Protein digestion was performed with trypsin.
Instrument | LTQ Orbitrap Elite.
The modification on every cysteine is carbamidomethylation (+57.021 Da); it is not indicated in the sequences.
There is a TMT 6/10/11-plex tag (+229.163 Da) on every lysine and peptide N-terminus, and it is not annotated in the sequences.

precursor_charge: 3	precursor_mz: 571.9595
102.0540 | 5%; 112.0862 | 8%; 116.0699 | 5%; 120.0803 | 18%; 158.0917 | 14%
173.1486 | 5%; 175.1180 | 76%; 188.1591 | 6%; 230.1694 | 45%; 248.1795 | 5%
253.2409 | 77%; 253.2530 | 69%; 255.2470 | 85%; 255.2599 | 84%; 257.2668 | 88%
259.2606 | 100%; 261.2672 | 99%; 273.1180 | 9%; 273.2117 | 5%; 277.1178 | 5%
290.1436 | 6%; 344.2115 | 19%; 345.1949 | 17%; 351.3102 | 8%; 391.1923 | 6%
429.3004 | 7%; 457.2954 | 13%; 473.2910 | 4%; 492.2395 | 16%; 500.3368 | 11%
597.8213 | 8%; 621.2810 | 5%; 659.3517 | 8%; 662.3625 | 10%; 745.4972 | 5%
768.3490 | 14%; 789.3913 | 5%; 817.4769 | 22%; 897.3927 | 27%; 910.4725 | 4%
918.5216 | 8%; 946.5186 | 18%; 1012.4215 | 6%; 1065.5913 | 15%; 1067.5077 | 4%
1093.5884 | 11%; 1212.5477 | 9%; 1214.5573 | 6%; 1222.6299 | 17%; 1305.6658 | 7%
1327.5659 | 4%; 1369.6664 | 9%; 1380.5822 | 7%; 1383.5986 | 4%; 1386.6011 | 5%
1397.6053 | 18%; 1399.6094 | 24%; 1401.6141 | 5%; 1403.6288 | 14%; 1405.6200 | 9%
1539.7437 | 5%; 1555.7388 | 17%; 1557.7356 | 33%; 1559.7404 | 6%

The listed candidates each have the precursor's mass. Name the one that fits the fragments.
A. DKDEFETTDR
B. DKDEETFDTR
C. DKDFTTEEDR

A - DKDEFETTDR.

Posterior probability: 99%
Annotation: 102.0540 immonium E, 112.0862 immonium R-NH3, 120.0803 immonium F, 158.0917 y1-NH3, 175.1180 y1, 230.1694 cleaved tag, 273.1180 y2-NH3, 290.1436 y2, 345.1949 b1, 391.1923 y3, 492.2395 y4, 621.2810 y5, 768.3490 y6, 817.4769 b3, 897.3927 y7, 918.5216 a4, 946.5186 b4, 1012.4215 y8, 1065.5913 a5, 1093.5884 b5, 1222.6299 b6, 1305.6658 b7-H2O, 1369.6664 y9, 1539.7437 b9